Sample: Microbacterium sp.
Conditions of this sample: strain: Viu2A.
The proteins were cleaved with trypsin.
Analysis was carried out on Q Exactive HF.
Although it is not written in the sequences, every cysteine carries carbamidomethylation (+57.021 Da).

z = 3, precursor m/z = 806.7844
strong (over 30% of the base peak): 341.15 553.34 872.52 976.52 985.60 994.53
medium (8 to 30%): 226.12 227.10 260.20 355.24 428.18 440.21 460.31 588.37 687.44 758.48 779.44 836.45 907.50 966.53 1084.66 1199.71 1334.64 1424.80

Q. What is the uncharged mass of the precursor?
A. (m/z − 1.00728) × 3 = 2417.331 Da.

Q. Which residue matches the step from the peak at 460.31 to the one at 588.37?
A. The two peaks differ by 128.06; this matches glutamine (Q), residue mass 128.06.

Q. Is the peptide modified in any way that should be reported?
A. No modification to report.

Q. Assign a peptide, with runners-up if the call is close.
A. VRVPTPEGASPQDVLNAVQTVLK
ID confidence: confident, 99%
Competing matches: none close

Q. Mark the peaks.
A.
994.53  b(10)
872.52  y(8)
341.15  PQD internal
985.60  y(9)
553.34  b(5)
976.52  b(10)-H2O
907.50  b(9)
779.44  b(7)
966.53  a(10)
588.37  y(5)
226.12  PQ internal
1199.71  y(11)
758.48  y(7)
687.44  y(6)
260.20  y(2)
836.45  b(8)
428.18  SPQD internal
460.31  y(4)
1084.66  y(10)
440.21  PQDV internal
1424.80  y(13)
355.24  b(3)
227.10  PE internal

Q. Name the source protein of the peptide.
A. ROK family protein (F6W70_09005, A0AAD3X4Z5, Microbacterium maritypicum), residues 31 to 53.